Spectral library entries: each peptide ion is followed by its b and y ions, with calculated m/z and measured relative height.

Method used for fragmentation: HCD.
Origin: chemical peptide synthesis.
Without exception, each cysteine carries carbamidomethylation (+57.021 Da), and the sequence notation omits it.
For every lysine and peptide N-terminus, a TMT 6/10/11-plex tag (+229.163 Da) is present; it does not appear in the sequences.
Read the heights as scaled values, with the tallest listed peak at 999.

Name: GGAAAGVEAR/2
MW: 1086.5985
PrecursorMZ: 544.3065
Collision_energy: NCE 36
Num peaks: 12
175.12 509 y1
246.16 999 y2
344.21 40 b2
415.25 120 b3
486.29 190 b4
557.32 190 b5
614.35 529 b6
673.36 40 y7
713.41 400 b7
801.42 60 y9
842.46 679 b8
913.49 150 b9

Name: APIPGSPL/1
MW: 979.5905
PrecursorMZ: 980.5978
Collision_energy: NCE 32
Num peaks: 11
229.15 260 y2
301.21 440 b1
316.19 60 y3
398.26 240 b2
470.26 579 y5
511.34 999 b3
583.34 20 y6
608.40 10 b4
665.42 90 b5
680.40 90 y7
752.45 250 b6

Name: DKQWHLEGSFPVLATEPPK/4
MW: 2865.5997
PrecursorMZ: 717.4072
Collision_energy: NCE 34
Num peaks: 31
237.17 130 y2^2
285.69 609 y3^2
345.20 110 b1
376.28 579 y1
385.22 10 b5^3
415.76 10 b3^2
422.92 20 b6^3
465.93 30 b7^3
473.33 619 y2
484.94 60 b8^3
508.80 30 b4^2
513.95 170 b9^3
562.97 250 b10^3
570.38 999 y3
577.33 200 b5^2
595.32 140 b11^3
628.35 90 b12^3
633.87 150 b6^2
666.04 20 b13^3
698.39 190 b7^2
726.90 130 b8^2
770.42 250 b9^2
800.47 50 y5
843.95 529 b10^2
871.51 40 y6
892.48 90 b11^2
942.01 330 b12^2
998.56 80 b13^2
1016.59 20 b4
1034.08 30 b14^2
1153.65 20 b5